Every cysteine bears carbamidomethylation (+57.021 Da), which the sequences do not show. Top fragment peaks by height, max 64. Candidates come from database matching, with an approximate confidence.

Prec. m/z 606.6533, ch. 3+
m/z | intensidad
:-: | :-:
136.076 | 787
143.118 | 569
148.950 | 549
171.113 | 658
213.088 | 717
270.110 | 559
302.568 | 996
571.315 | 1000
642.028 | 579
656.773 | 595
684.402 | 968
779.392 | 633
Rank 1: IGGPDGYVDLFLIHSSK
Match confidence: 60%
Also possible: something else [40%]
Ions assigned:
- 571.315: y5
- 684.402: y6
- 171.113: b2
- 143.118: a2
- 213.088: internal-PD
- 270.110: internal-GPD
- 136.076: immonium Y

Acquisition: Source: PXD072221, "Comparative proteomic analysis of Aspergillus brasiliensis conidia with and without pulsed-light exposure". Sample species: Aspergillus brasiliensis CBS 101740. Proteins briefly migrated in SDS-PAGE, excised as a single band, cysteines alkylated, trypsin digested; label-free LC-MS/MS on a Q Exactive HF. Experimental condition: strain: CBS 101740; material: conidia; treatment: pulsed light; dose: 1.24 J/cm2. enzyme=trypsin. Instrument: Q Exactive HF.